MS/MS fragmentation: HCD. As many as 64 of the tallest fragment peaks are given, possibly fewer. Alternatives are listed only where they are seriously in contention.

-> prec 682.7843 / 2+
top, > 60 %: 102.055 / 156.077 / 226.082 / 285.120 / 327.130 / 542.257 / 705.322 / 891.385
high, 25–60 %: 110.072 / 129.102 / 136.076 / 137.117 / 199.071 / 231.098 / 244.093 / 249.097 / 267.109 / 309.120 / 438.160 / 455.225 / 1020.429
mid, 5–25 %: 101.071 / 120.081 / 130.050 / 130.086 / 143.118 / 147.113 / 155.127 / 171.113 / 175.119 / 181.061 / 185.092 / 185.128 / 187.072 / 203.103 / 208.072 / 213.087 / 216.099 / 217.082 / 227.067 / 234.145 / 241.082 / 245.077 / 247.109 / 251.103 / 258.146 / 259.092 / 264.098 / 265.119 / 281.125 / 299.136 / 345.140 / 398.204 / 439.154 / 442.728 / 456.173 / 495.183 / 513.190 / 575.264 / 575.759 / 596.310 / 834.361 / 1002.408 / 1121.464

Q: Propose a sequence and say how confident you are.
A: ENTEGEYSGIEH
Est. probability: 0.99

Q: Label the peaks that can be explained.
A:
* 891.39 = y8
* 156.08 = y1
* 705.32 = y6
* 542.26 = y5
* 226.08 = b2-H2O
* 327.13 = b3-H2O
* 102.06 = a1
* 285.12 = y2
* 136.08 = imm Y
* 267.11 = y2-H2O
* 244.09 = b2
* 455.23 = y4
* 110.07 = imm H
* 231.10 = internal-TE
* 1020.43 = y9
* 213.09 = internal-TE-H2O
* 187.07 = internal-EG
* 227.07 = b2-NH3
* 216.10 = a2
* 834.36 = y7
* 456.17 = b4-H2O
* 345.14 = b3
* 143.12 = internal-GI-CO
* 513.19 = b5-H2O
* 171.11 = internal-GI
* 258.15 = internal-SGI
* 203.10 = internal-TE-CO
* 251.10 = internal-YS
* 1002.41 = y9-H2O
* 398.20 = y3

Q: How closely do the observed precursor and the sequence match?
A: That is an error of +0.9 ppm, since the calculated m/z is 682.7837.